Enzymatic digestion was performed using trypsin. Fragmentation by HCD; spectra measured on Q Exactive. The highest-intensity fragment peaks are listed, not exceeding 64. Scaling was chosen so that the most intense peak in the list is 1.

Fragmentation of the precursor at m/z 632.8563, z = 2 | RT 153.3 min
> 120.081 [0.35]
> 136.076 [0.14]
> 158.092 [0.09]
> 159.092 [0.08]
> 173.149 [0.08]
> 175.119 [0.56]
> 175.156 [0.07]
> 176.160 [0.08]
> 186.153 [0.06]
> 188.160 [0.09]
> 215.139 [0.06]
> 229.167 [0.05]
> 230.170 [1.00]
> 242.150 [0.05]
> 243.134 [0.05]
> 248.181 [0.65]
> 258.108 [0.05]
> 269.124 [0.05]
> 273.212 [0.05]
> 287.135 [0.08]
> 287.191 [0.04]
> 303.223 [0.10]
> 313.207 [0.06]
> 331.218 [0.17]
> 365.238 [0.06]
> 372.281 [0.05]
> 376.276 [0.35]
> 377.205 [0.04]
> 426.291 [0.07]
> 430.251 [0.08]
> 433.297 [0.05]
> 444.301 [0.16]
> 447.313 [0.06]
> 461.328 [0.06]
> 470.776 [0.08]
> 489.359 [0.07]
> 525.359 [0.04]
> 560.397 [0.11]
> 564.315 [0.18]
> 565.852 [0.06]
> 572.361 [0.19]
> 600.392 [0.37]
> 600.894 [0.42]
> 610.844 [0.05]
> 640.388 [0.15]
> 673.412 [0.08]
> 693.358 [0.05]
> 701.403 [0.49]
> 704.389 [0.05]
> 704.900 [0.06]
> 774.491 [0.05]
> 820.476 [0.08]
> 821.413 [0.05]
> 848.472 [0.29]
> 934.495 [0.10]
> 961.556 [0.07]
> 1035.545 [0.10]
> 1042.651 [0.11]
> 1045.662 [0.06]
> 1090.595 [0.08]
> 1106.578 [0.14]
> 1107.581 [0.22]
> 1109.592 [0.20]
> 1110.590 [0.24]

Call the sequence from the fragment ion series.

For precursor m/z 632.8563 and charge 2+: neutral mass 1263.698 Da.

y ladder as read from the C-terminus, with water plus a proton (19.018) as the base:
y1 175.119: +156.101 = R
y 564.315: +389.196 = unidentified residues
y 693.358: +129.043 = E
y 821.413: +128.055 = Q
y 934.495: +113.082 = L/I
Last y -> MH+ (whole peptide): 330.21 = T with the terminal +229.16

b-ion ladder, read starting at the N-terminus, from a single proton (1.007):
b1 331.218: +330.211 = T with the terminal +229.16
b2 444.301: +113.083 = L/I
b3 572.361: +128.060 = Q
b4 701.403: +129.042 = E
b5 848.472: +147.069 = F
b6 961.556: +113.084 = L/I
b7 1090.595: +129.039 = E
Beyond the last b ion, up to the whole peptide (MH+, less water): 156.10 = R

Assigned peptide (+229.16)-TLQEFLER, theoretical mass 1263.703 Da. These steps cannot tell L from I.

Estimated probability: 99%
Assignments:
230.170 whole tag
175.119 y1
701.403 b4
120.081 F immonium
848.472 b5
572.361 b3
564.315 y4
331.218 b1
444.301 b2
303.223 a1
934.495 y7
158.092 y1-NH3
673.412 a4
1090.595 b7
820.476 a5
287.135 y2-NH3
961.556 b6
426.291 b2-H2O
693.358 y5
821.413 y6